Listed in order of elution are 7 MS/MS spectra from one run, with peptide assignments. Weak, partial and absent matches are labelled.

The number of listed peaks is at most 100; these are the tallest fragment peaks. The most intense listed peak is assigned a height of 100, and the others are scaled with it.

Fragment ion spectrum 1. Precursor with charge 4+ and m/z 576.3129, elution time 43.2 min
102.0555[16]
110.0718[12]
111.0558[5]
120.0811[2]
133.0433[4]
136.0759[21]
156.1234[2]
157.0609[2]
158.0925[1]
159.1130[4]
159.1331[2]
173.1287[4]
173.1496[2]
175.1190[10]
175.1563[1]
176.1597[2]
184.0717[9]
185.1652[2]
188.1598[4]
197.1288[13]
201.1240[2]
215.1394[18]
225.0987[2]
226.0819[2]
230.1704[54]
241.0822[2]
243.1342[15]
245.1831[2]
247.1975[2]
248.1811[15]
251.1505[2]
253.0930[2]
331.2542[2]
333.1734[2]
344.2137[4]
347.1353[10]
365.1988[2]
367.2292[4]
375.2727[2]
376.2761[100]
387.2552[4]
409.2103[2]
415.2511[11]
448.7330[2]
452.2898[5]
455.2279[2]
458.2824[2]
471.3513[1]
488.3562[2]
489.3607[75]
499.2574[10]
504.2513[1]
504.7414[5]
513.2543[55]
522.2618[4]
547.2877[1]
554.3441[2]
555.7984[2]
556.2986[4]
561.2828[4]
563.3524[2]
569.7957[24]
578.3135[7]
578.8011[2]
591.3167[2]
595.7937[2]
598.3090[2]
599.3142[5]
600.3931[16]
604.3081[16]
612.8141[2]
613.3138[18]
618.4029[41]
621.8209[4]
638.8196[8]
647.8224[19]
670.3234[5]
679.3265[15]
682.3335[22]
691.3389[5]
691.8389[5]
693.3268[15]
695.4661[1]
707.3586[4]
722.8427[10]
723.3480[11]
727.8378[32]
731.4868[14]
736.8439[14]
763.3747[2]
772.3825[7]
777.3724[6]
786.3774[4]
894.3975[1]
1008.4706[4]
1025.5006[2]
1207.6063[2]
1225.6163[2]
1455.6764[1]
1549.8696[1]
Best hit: unknown

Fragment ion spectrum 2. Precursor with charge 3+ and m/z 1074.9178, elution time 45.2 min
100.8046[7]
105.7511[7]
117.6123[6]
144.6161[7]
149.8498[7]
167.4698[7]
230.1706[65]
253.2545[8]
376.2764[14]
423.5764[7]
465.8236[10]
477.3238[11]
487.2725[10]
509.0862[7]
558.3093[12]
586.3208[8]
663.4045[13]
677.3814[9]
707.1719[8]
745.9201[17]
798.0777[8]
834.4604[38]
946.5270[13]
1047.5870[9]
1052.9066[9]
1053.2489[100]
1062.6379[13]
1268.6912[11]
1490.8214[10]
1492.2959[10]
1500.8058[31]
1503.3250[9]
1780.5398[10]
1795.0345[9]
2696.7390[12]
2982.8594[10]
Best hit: (+229.16)-AGEAFK(+229.16)LEADVSGRPPPTM(+15.99)EWTK(+229.16) as its M+2 isotope
Estimated probability: 0.65
Other candidates: (+229.16)-AGEAFK(+229.16)LEADVSGRPP(+15.99)PTMEWTK(+229.16) as its M+2 isotope - 0.05; (+229.16)-AGEAFK(+229.16)LEADVSGRPPP(+15.99)TMEWTK(+229.16) as its M+2 isotope - 0.05; (+229.16)-AGEAFK(+229.16)LEADVSGRP(+15.99)PPTMEWTK(+229.16) as its M+2 isotope - 0.05
Same sequence; the site is what is uncertain.
Fragment matches, assuming the first:
whole tag: 230.17
y1: 376.28
y2: 477.32
b3: 487.27
b4: 558.31
y3: 663.40
b10²⁺: 745.92
b6: 1062.64
b10: 1490.82

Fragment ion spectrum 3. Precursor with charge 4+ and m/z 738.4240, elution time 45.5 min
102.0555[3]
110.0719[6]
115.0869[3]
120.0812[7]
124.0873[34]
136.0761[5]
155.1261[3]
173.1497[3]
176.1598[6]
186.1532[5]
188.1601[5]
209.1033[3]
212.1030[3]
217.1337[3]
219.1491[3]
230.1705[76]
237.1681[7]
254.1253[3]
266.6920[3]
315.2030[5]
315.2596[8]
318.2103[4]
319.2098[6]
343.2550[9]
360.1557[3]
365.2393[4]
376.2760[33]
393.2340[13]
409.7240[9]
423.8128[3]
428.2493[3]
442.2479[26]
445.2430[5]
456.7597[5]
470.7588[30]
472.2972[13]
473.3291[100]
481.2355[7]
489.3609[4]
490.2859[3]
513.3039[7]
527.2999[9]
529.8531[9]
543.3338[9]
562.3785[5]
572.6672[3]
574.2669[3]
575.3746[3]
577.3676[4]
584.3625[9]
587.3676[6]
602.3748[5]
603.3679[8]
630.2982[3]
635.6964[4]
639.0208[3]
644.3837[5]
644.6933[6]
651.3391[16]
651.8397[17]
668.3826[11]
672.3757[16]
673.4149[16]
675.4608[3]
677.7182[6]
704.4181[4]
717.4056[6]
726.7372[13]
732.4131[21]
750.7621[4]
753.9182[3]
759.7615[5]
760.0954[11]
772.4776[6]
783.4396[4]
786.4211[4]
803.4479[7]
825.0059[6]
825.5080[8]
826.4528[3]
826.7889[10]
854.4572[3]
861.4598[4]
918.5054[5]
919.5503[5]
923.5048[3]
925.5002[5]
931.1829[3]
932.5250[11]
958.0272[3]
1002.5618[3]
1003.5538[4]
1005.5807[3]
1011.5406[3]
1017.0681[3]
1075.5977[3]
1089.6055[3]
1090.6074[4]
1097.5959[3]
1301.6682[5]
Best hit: (+229.16)-IEAQNRP(+15.99)FDAK(+229.16)TSVFVAEPK(+229.16)
Estimated probability: 0.65
Fragment matches:
immonium E: 102.06
immonium F: 120.08
whole tag: 230.17
y2²⁺: 237.17
a1: 315.26
b1: 343.26
y1: 376.28
b2: 472.30
y2: 473.33
b3: 543.33
y3-H2O: 584.36
y3: 602.37
y4: 673.41
b16³⁺: 760.10
y5: 772.48
y17³⁺: 803.45
b18³⁺: 826.79
y6: 919.55
b12²⁺: 923.50
b13-H2O²⁺: 958.03
y14²⁺: 1005.58

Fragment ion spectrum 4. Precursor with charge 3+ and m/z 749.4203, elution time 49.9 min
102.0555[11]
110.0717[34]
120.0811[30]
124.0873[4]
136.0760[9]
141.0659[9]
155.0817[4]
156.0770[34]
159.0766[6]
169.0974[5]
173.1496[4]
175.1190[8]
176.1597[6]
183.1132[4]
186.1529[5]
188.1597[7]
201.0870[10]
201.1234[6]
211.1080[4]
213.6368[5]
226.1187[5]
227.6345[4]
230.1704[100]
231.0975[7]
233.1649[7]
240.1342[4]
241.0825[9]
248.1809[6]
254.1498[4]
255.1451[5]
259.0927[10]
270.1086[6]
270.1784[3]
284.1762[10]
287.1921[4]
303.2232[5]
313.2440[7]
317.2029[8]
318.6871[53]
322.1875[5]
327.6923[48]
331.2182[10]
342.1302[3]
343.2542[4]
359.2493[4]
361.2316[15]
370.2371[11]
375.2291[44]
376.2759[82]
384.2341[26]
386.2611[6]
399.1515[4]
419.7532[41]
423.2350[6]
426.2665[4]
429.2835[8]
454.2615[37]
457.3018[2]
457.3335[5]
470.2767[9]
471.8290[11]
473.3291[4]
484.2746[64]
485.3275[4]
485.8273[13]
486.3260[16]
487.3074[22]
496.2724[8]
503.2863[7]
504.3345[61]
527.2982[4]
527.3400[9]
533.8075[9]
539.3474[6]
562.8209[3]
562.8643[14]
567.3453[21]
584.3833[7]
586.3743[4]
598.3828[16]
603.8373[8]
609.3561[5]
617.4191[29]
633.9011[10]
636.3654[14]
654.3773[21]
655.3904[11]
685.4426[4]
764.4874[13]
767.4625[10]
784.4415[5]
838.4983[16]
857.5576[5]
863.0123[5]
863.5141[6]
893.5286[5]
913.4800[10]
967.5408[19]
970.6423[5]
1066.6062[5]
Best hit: (+229.16)-SHLSLAEVGTEEFLQK(+229.16)
Estimated probability: 0.99
Mods: a TMT 6/10/11-plex tag on the N-terminus and a TMT 6/10/11-plex tag on K16
Precursor error: +1.4 ppm
Backbone bonds with an ion: 13 of 15
Fragment matches:
immonium E: 102.06
immonium H: 110.07
immonium F: 120.08
internal GT-H2O: 141.07
internal GT: 159.08
internal LS-H2O: 183.11
internal AE: 201.09
internal LS: 201.12
b2²⁺: 227.63
whole tag: 230.17
internal TE: 231.10
internal EE-H2O: 241.08
internal EE: 259.09
b3²⁺: 284.18
b1: 317.20
b4-H2O²⁺: 318.69
b4²⁺: 327.69
y1-NH3: 359.25
b5-H2O²⁺: 375.23
y1: 376.28
b5²⁺: 384.23
b6²⁺: 419.75
a2: 426.27
b2: 454.26
b7²⁺: 484.27
y2-H2O: 486.33
y2-NH3: 487.31
y2: 504.33
b8²⁺: 533.81
a3: 539.35
b3: 567.35
b10-H2O²⁺: 603.84
y3: 617.42
b4-H2O: 636.37
b4: 654.38
y4: 764.49
b5: 767.46
b6: 838.50
y5: 893.53
b7: 967.54
b8: 1066.61

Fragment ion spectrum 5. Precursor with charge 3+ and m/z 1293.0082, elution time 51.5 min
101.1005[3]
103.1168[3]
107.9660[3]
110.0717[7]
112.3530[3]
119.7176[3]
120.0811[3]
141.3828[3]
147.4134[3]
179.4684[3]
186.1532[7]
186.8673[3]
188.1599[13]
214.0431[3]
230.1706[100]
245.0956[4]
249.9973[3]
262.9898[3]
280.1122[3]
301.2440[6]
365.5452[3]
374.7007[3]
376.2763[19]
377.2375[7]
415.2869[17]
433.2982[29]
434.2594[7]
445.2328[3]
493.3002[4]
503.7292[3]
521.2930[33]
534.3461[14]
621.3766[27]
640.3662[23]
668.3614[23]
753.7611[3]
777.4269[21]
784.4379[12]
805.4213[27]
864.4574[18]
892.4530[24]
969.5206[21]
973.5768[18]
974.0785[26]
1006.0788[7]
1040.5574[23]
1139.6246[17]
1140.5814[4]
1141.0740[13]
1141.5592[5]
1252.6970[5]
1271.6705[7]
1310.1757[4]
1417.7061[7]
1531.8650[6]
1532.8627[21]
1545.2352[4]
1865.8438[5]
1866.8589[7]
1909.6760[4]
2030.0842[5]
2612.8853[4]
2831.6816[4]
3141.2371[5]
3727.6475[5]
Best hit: (+229.16)-FGSFHSPALEDADFDGK(+229.16)PM(+15.99)VLVAGQYSTGK(+229.16) as its M+2 isotope
Estimated probability: 0.85
Other candidates: (+229.16)-FGSFHSPALEDADFDGK(+229.16)P(+15.99)MVLVAGQYSTGK(+229.16) as its M+2 isotope - 0.10
Same sequence; the site is what is uncertain.
Mods: a TMT 6/10/11-plex tag on the N-terminus, a TMT 6/10/11-plex tag on K17, oxidation on M19 and a TMT 6/10/11-plex tag on K30
Backbone bonds with an ion: 17 of 29
Fragment matches, assuming the first:
immonium H: 110.07
immonium F: 120.08
whole tag: 230.17
internal PM(+15.99): 245.10
y1: 376.28
b1: 377.24
y2-H2O: 415.29
y2: 433.30
b2: 434.26
a3: 493.30
b3: 521.29
y3: 534.35
y4: 621.38
a4: 640.37
b4: 668.36
a5: 777.43
y5: 784.44
b5: 805.42
a6: 864.46
b6: 892.45
y7: 969.52
y8: 1040.56
y9: 1139.62
b17²⁺: 1140.58
b17²⁺+i: 1141.07
b11: 1417.71
y13-CH4SO: 1531.87
y13-CH4SO+i: 1532.86
b15: 1865.84
b15+i: 1866.86

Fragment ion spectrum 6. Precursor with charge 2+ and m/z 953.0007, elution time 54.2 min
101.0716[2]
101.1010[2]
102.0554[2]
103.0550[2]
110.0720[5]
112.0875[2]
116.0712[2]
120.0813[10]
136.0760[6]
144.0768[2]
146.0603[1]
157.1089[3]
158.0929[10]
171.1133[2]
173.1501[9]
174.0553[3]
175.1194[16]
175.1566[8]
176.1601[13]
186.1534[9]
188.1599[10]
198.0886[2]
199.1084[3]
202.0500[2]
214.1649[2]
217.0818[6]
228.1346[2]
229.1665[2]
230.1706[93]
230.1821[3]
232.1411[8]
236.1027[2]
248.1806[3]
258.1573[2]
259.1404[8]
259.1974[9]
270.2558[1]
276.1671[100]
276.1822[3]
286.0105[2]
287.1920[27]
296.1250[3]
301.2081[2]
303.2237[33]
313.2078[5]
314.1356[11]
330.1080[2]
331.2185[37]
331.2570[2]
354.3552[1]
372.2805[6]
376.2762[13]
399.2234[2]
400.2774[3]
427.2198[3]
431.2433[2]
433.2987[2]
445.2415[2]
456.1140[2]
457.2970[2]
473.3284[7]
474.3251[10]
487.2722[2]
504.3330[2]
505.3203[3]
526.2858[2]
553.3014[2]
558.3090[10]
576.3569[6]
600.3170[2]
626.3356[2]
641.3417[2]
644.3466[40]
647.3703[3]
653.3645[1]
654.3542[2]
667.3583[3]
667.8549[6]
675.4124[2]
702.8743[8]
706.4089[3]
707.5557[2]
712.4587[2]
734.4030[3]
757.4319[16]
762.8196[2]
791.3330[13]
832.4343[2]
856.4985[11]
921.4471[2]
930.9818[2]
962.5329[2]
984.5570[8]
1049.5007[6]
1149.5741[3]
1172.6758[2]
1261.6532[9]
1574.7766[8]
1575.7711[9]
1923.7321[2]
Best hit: (+229.16)-TPTDLVQLW(+31.99)QADTR
Estimated probability: 0.85
Mods: a TMT 6/10/11-plex tag on the N-terminus and dioxidation on W9
Precursor error: +1.4 ppm
Backbone bonds with an ion: 7 of 13
Fragment matches:
immonium Q: 101.07
immonium R-NH3: 112.09
y1-H2O: 157.11
y1-NH3: 158.09
internal PT-CO: 171.11
y1: 175.12
internal PT: 199.11
internal TD: 217.08
internal VQ: 228.13
whole tag: 230.17
y2-H2O: 258.16
y2-NH3: 259.14
y2: 276.17
internal PTD-H2O: 296.13
a1: 303.22
internal PTD: 314.14
b1: 331.22
a2: 400.28
internal PTDL: 427.22
internal PTDLV: 526.29
b4-H2O: 626.34
b4: 644.35
b5: 757.43
y6-NH3: 791.33
b6: 856.50
y7: 921.45
b7: 984.56
y8: 1049.50
y10: 1261.65
y13: 1574.78
y13+i: 1575.77

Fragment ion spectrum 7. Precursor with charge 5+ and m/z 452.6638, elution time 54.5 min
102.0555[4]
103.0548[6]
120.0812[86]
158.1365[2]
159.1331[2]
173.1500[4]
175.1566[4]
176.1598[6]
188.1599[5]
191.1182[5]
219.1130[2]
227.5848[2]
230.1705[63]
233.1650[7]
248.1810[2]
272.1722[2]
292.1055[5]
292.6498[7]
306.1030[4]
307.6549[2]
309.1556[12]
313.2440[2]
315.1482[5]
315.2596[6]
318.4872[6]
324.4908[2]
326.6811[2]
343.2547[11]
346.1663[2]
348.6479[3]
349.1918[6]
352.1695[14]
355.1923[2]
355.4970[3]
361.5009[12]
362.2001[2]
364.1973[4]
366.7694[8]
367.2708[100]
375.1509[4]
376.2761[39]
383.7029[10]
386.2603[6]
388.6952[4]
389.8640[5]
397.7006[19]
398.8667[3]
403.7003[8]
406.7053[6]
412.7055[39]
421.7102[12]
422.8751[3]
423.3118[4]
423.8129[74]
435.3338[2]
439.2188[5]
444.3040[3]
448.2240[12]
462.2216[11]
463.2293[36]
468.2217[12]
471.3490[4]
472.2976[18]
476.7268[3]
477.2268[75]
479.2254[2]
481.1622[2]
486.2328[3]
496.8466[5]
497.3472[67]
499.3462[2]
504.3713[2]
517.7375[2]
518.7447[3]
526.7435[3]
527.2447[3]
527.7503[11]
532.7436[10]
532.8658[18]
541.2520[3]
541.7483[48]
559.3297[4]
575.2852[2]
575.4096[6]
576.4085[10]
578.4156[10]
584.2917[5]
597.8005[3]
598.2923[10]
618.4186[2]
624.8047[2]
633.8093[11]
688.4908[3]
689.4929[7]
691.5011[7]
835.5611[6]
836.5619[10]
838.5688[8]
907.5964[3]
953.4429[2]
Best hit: none found

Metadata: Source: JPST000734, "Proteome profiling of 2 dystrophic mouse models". The specimen is from Mus musculus. Conditions of this sample: strain: C57BL/6 background; material: tibialis anterior muscle; health: mixed: healthy and Duchenne muscular dystrophy models; time: 16 weeks of age; multiplexed genotypes: wild type, mdx, mdx52 (3 mice each); fraction: IEF fraction 72. Protease: trypsin. The spectra come from Q Exactive, and fragmentation was by HCD.